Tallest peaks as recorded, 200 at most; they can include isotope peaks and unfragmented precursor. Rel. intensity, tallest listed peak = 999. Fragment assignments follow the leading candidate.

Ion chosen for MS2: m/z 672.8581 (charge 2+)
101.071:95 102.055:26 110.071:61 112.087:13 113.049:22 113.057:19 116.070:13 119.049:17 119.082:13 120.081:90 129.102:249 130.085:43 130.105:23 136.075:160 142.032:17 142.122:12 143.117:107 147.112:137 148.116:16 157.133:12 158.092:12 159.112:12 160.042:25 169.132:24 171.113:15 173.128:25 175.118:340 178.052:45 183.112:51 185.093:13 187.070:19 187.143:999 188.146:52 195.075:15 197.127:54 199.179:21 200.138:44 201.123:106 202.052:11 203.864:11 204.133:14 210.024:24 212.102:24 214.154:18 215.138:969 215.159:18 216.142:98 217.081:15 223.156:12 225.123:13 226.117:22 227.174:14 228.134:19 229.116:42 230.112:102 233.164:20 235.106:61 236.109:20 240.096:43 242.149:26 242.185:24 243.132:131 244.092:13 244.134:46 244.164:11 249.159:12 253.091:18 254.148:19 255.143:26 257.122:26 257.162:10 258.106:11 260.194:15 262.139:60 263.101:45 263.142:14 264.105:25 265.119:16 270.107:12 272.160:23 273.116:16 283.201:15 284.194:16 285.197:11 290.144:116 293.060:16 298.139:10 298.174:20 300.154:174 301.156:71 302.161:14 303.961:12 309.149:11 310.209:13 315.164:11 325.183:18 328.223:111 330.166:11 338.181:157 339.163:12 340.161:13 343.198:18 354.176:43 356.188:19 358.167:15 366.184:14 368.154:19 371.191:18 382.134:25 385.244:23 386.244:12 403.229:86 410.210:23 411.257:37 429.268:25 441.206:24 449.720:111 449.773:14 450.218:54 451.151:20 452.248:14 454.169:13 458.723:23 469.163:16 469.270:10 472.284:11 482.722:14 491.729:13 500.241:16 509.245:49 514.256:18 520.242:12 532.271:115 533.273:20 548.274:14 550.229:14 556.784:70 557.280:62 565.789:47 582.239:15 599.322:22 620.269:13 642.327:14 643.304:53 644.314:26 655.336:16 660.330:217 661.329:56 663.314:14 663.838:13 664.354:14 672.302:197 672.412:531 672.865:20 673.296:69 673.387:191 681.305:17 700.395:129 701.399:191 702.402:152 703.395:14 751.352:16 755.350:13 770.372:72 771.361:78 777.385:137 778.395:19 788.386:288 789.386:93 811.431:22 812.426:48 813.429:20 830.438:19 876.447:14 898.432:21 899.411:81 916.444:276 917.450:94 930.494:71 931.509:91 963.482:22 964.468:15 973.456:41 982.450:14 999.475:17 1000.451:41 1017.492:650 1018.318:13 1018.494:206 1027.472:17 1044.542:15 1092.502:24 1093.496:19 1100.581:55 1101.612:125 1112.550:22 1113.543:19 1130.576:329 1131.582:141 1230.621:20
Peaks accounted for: 101.071 (imm. Q) | 102.055 (imm. E) | 112.087 (imm. R-NH3) | 158.092 (y1-NH3) | 175.118 (y1) | 187.143 (a2) | 188.146 (a2 M+1) | 197.127 (b2-H2O) | 199.179 (LL-CO internal) | 201.123 (ID-CO internal) | 212.102 (TQ-H2O internal) | 215.138 (b2) | 216.142 (b2 M+1) | 225.123 (EI-H2O internal) | 227.174 (LL internal) | 229.116 (ID internal) | 230.112 (TQ internal) | 240.096 (QE-H2O internal) | 243.132 (EI internal) | 244.134 (EI internal M+1) | 257.122 (QQ internal) | 258.106 (QE internal) | 273.116 (y2-NH3) | 290.144 (y2) | 310.209 (b3-H2O) | 328.223 (b3) | 343.198 (LTQ internal) | 371.191 (QEI internal) | 403.229 (y3) | 411.257 (b4-H2O) | 429.268 (b4) | 449.720 (y7-H2O(2+)) | 450.218 (y7-H2O(2+) M+1) | 458.723 (y7(2+)) | 500.241 (y8-H2O(2+)) | 509.245 (y8(2+)) | 514.256 (y4-H2O) | 532.271 (y4) | 533.273 (y4 M+1) | 556.784 (y9-H2O(2+)) | 565.789 (y9(2+)) | 643.304 (y5-NH3) | 644.314 (y5-NH3 M+1) | 660.330 (y5) | 661.329 (y5 M+1) | 770.372 (y6-H2O) | 771.361 (y6-NH3) | 788.386 (y6) | 789.386 (y6 M+1) | 898.432 (y7-H2O) | 899.411 (y7-NH3) | 916.444 (y7) | 917.450 (y7 M+1) | 999.475 (y8-H2O) | 1017.492 (y8) | 1018.494 (y8 M+1) | 1130.576 (y9) | 1131.582 (y9 M+1)
Proposed peptides:
* TLLTQQQEIDR (prob. 99%)
Calculated monoisotopic mass: 1343.7045 Da
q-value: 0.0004
Organism: Dictyostelium discoideum

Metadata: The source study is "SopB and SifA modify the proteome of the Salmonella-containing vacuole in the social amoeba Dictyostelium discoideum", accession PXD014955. Species listed for the study: Dictyostelium discoideum and Salmonella enterica subsp. enterica serovar Typhimurium str. 14028S. Sample conditions: fraction: gel slice 3. The peptides come from proteins digested with trypsin. Instrument: Q Exactive (fragmentation by HCD).